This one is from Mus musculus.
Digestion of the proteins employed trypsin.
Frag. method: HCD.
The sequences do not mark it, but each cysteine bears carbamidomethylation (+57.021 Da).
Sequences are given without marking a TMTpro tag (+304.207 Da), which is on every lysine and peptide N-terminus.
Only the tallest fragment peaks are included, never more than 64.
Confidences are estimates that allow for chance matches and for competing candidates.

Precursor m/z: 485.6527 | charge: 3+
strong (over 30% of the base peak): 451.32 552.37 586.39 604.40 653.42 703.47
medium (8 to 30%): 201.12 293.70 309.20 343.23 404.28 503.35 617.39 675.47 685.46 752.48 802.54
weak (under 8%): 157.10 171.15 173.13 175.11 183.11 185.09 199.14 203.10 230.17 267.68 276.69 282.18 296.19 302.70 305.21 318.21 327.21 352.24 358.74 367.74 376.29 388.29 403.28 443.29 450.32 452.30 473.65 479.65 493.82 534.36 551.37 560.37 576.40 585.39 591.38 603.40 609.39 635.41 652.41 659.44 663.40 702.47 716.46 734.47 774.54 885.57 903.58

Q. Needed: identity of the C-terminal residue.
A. Lysine [K].

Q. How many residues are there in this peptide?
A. Length: 8 residues.

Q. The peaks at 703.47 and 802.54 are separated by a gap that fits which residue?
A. It works out to 99.07, which fits valine (V) (residue mass 99.07).

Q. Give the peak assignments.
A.
ion	m/z
y1	451.32
y2	552.37
y2++	276.69
y3	653.42
y3++	327.21
y4	752.48
b1	404.28
b2	503.35
b3	604.40
b4	703.47
b5	802.54
b6	903.58
y2-H2O	534.36
y2-H2O++	267.68
y3-H2O	635.41
y3-H2O++	318.21
y4-H2O	734.47
y4-H2O++	367.74
b3-H2O	586.39
b4-H2O	685.46
b6-H2O	885.57
a1	376.29
a3	576.40
a4	675.47
a5	774.54
p-H2O+++	479.65
internal VV-CO	171.15
internal VT-CO	173.13
internal TT-CO	175.11
internal VT-H2O	183.11
internal TT-H2O	185.09
internal VV	199.14
internal VT	201.12
internal TT	203.10
tag ion	305.21

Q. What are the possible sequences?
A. VVTVVTTK, secure, 99%

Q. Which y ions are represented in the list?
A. y1, y2, y3 and y4.